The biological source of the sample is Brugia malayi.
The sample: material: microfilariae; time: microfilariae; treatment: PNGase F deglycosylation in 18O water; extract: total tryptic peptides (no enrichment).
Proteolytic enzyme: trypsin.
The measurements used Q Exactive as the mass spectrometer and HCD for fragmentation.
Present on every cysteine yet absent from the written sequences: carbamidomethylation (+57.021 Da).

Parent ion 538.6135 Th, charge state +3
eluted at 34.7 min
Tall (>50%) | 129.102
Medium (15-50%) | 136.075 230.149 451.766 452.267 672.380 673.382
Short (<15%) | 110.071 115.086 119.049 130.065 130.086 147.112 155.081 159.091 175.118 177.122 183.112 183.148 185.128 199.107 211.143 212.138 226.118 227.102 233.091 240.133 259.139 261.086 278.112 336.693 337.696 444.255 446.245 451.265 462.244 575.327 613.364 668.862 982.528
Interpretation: YNPEKPGSQPQLQK
Certainty: 90%
Share of listed intensity explained: 39%
Backbone bonds with an ion: 4 of 13
Species: Brugia malayi
Observed mass: 1612.819 Da
Fragment assignments: y1-H2O (129.102); y1-NH3 (130.086); immonium Y (136.075); y1 (147.112); b2-NH3 (261.086); b2 (278.112); y12 3+ (446.245); y5 (613.364); y12 2+ (668.862); y9 (982.528)